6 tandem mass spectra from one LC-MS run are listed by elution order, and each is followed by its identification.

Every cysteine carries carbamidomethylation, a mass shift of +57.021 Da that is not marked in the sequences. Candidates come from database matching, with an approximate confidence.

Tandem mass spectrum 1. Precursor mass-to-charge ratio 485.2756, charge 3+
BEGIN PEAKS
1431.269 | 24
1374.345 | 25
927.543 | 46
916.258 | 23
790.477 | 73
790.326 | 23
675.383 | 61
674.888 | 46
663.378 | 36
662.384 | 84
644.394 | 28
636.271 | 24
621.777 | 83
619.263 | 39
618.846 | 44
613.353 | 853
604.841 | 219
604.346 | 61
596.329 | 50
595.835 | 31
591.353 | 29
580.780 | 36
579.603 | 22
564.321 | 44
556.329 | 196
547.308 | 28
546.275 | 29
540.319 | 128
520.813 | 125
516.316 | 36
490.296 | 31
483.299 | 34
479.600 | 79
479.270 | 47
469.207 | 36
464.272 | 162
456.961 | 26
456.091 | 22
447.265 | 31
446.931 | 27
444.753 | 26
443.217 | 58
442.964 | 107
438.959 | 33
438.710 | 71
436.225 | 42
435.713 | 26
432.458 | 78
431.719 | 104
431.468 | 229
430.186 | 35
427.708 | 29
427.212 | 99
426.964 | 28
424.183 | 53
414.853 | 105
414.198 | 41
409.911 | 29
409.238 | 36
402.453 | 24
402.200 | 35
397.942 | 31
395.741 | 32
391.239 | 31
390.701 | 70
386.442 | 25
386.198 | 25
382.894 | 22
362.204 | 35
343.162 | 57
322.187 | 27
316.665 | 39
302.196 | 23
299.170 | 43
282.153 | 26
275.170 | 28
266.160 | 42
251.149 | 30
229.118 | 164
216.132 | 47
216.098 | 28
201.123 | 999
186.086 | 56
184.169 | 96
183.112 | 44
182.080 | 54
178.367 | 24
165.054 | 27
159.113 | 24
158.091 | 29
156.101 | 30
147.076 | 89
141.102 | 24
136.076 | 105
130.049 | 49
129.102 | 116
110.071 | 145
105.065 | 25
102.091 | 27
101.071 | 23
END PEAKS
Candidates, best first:
1. DLNALHKATKSKQ (prob. 0.99)
Modified residues: none; Backbone bonds with an ion: 12 of 12; From protein: Semenogelin-2 (SEMG2, Q02383); Position in protein: 86-98; Species: Homo sapiens; Stretches of unproven order: none
Assignments:
mz,ion
101.071,immonium Q
110.071,immonium H
130.049,y1-NH3
147.076,y1
158.091,internal NA-CO
186.086,internal NA
201.123,a2
216.132,internal KS
229.118,b2
251.149,internal LH
266.160,internal HK
275.170,y2
299.170,internal LNA
322.187,internal ALH
343.162,b3
362.204,y3
395.741,y7²⁺
409.238,y11³⁺
414.198,b4
446.931,y12³⁺
447.265,y12³⁺ M+1
464.272,y8²⁺
479.270,p-H2O³⁺
479.600,p-NH3³⁺
490.296,y4
520.813,y9²⁺
556.329,y10²⁺
591.353,y5
604.346,y11-H2O²⁺
604.841,y11-NH3²⁺
613.353,y11²⁺
662.384,y6
790.477,y7
927.543,y8

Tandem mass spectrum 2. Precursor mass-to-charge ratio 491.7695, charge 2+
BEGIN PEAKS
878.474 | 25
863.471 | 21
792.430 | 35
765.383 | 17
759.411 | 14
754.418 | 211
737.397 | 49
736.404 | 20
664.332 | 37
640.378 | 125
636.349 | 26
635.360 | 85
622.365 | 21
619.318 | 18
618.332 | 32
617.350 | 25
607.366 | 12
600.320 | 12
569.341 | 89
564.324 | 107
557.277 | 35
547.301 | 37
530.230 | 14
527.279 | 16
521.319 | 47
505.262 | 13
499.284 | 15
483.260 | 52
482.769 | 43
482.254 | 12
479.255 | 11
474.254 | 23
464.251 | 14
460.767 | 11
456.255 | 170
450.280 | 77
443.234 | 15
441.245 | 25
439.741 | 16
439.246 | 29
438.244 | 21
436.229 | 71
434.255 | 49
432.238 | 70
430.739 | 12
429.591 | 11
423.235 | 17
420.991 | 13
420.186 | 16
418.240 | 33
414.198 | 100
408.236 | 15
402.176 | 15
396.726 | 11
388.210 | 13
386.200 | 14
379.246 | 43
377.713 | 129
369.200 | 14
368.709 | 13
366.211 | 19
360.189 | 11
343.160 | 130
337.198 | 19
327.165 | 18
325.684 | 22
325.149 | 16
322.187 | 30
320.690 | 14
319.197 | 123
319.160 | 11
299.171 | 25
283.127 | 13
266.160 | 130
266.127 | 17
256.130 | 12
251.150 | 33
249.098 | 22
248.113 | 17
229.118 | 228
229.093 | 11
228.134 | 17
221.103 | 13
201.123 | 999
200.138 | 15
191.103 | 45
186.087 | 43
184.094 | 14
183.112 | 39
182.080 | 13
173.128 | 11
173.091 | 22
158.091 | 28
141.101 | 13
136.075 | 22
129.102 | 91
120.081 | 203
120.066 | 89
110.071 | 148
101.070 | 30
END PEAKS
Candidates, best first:
1. DLNALHKAT (prob. 0.99)
Modified residues: none; Backbone bonds with an ion: 8 of 8; From protein: Semenogelin-2 (SEMG2, Q02383); Position in protein: 86-94; Species: Homo sapiens; Stretches of unproven order: none
Assignments:
mz,ion
110.071,immonium H
120.066,y1
158.091,internal NA-CO
173.091,y2-H2O
186.087,internal NA
191.103,y2
200.138,internal KA
201.123,a2
228.134,internal LN
229.118,b2
251.150,internal LH
266.160,internal HK
299.171,internal LNA
319.197,y3
320.690,y6²⁺
322.187,internal ALH
325.149,b3-H2O
337.198,internal HKA
343.160,b3
368.709,y7-H2O²⁺
369.200,y7-NH3²⁺
377.713,y7²⁺
379.246,internal LHK
386.200,a4
388.210,b7-NH3²⁺
396.726,b7²⁺
414.198,b4
423.235,b8-H2O²⁺
432.238,b8²⁺
434.255,y8²⁺
436.229,internal NALH
438.244,y4-H2O
450.280,internal ALHK
456.255,y4
482.769,p-H2O²⁺
483.260,p-NH3²⁺
499.284,a5
527.279,b5
569.341,y5
622.365,y6-H2O
636.349,a6
640.378,y6
664.332,b6
736.404,y7-H2O
737.397,y7-NH3
754.418,y7
792.430,b7
863.471,b8

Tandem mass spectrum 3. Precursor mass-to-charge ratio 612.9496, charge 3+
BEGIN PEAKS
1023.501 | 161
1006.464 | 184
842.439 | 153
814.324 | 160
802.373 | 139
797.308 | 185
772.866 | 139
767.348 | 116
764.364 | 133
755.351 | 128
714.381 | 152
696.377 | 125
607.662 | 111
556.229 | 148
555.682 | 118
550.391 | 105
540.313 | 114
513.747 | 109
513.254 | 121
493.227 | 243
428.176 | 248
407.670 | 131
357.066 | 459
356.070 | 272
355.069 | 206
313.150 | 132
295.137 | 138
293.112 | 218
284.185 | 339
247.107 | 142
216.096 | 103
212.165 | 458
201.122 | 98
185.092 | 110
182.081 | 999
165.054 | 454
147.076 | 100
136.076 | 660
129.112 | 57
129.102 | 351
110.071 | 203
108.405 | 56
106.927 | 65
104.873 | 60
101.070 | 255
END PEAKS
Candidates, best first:
1. PSQDQGNSPSGKGISSQY (prob. 0.90)
Modified residues: none; Backbone bonds with an ion: 7 of 17; From protein: Semenogelin-1 (SEMG1, P04279); Position in protein: 142-159; Species: Homo sapiens; Stretches of unproven order: P1-S2, G6-S8, P9-S16
Assignments:
mz,ion
101.070,immonium Q
136.076,immonium Y
182.081,y1
185.092,b2
293.112,y2-NH3
295.137,b3-H2O
313.150,b3
428.176,b4
540.313,internal PSGKGI
556.229,b5
755.351,b16-H2O²⁺
764.364,b16²⁺
797.308,b8-NH3
814.324,b8
1006.464,y10-NH3
1023.501,y10

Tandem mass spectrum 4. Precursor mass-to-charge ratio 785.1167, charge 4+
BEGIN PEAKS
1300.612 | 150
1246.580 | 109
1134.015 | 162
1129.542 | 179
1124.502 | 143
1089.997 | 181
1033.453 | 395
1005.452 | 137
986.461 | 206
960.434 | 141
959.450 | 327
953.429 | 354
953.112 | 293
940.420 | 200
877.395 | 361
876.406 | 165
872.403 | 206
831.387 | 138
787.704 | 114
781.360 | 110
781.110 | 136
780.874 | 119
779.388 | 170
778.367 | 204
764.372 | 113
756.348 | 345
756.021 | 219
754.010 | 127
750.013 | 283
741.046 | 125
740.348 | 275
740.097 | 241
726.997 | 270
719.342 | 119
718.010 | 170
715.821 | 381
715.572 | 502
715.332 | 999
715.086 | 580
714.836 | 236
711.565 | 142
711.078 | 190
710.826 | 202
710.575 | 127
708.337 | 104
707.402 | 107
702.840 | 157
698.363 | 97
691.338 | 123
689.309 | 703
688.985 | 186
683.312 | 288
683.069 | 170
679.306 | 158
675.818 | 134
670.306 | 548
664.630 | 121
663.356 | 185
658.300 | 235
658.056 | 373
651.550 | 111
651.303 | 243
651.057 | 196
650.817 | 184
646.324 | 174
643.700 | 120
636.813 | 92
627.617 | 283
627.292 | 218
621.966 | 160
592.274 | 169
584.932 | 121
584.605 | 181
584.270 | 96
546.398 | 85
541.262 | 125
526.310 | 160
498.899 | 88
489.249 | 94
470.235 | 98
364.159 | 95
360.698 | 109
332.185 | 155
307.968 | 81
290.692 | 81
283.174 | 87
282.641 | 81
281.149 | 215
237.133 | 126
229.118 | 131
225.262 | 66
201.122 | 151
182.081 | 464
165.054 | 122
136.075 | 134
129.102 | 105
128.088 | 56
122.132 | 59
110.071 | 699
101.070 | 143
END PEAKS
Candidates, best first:
1. RQQLHGQEQ(deam)GHHGQEEQGLSPEHVEVY (prob. 0.90)
Modified residues: deamidation on Q9; Backbone bonds with an ion: 16 of 26; From protein: Protamine-2 (PRM2, P04554); Position in protein: 18-44; Species: Homo sapiens; Stretches of unproven order: R1-L4, Q7-E8, Q9-H11, Q14-E15, P21-E22, H23-E25
Assignments:
mz,ion
101.070,immonium Q
110.071,immonium H
136.075,immonium Y
182.081,y1
281.149,y2
332.185,b5²⁺
360.698,b6²⁺
364.159,internal PEH
489.249,b8²⁺
498.899,b13³⁺
526.310,b4
584.605,b15³⁺
592.274,internal PEHVE
627.617,b16³⁺
646.324,y5
650.817,b11²⁺
663.356,b5
670.306,b17³⁺
689.309,b18³⁺
691.338,internal PEHVEV
710.826,b12-NH3²⁺
719.342,b12²⁺
726.997,b19³⁺
756.021,b20³⁺
756.348,b20³⁺ M+1
780.874,p-NH3⁴⁺
831.387,b22³⁺
872.403,y7
876.406,b15²⁺
953.112,b25³⁺
959.450,y8
1033.453,b18²⁺
1089.997,b19²⁺
1124.502,b20-H2O²⁺
1129.542,y10
1246.580,b22²⁺
1300.612,b11

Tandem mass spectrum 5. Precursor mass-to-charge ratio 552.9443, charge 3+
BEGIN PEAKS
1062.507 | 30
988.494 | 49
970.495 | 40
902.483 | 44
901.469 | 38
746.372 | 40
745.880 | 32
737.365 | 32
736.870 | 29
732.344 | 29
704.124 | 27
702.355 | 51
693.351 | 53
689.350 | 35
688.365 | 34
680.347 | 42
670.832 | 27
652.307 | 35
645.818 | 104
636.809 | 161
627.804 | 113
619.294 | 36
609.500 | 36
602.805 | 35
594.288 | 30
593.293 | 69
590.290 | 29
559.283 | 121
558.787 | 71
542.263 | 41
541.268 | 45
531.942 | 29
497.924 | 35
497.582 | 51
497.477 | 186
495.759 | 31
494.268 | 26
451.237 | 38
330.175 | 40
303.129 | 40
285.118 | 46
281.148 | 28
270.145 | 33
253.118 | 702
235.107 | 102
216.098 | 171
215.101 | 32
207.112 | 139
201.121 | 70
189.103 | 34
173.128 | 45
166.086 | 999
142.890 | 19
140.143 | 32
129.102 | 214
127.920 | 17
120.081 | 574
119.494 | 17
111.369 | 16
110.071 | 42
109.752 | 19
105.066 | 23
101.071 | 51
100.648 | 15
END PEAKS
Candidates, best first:
1. GGKSTQKDVSQSSISF at M+1 (prob. 0.90)
Modified residues: none; Backbone bonds with an ion: 8 of 15; From protein: Semenogelin-2 (SEMG2, Q02383); Position in protein: 481-496; Species: Homo sapiens; Stretches of unproven order: G1-S4, T5-Q6, K7-V9
Assignments:
mz,ion
101.071,immonium Q
120.081,immonium F
166.086,y1
173.128,internal SI-CO
201.121,internal SI
207.112,b5-H2O²⁺
215.101,internal DV
216.098,internal SQ
235.107,y2-H2O
253.118,y2
285.118,internal SQS-H2O
303.129,internal SQS
330.175,b4
451.237,b9²⁺
541.268,b6-H2O
542.263,b6-NH3
558.787,b11²⁺
559.283,b6
593.293,b12-H2O²⁺
636.809,b13-H2O²⁺
645.818,b13²⁺
693.351,b14-H2O²⁺
702.355,b14²⁺
736.870,b15-H2O²⁺
737.365,b15-NH3²⁺
745.880,b15²⁺
901.469,b9
970.495,b10-H2O
988.494,b10

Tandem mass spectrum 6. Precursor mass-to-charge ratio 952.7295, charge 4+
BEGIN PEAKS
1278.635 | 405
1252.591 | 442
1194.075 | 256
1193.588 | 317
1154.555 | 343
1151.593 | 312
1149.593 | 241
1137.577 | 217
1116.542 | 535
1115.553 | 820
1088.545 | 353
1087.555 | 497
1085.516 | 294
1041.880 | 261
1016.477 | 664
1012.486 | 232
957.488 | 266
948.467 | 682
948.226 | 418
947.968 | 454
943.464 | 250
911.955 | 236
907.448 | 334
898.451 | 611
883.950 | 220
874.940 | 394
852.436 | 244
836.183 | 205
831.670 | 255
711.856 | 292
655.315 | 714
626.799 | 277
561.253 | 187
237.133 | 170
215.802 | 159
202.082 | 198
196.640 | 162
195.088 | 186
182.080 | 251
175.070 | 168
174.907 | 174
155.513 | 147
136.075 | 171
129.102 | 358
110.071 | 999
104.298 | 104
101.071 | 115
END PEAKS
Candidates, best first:
1. SNTEERLWVHGLSKEQTSVSGAQKGRKQGGSQSSY at M+1 (prob. 0.90)
Modified residues: none; Backbone bonds with an ion: 12 of 34; From protein: Semenogelin-1 (SEMG1, P04279); Position in protein: 160-194; Species: Homo sapiens; Stretches of unproven order: S1-N2, T3-W8, T17-K24, G25-S34
Assignments:
mz,ion
101.071,immonium Q
110.071,immonium H
136.075,immonium Y
175.070,internal SS
182.080,y1
195.088,internal HG
202.082,b2
237.133,internal VH
626.799,b10²⁺
655.315,b11²⁺
711.856,b12²⁺
852.436,y25³⁺
874.940,b15-H2O²⁺
883.950,b15²⁺
947.968,b16²⁺
948.226,p-NH3⁴⁺
948.467,y19-NH3²⁺
1012.486,y20-NH3²⁺
1016.477,b8
1085.516,y21²⁺
1087.555,a9
1115.553,b9
1149.593,y22²⁺
1154.555,y11
1252.591,b10

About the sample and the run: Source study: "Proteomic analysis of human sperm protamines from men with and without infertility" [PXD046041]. The analysed material came from Homo sapiens. The study assesses protamine isoforms and post-translational modifications in human sperm to find how they differ in infertile men with reduced sperm motility or low sperm count. Sperm from fertile normozoospermic men, infertile asthenozoospermic men and infertile oligoasthenoteratozoospermic men were analysed by top-down and bottom-up LC-MS. These bottom-up runs digest gel-isolated protamine bands with trypsin, chymotrypsin or elastase. Conditions of this sample: material: sperm; extract: acid-extracted protamines, gel bands of protamine 1 and 2. Cleaved with chymotrypsin. Spectra were acquired on Orbitrap Fusion Lumos.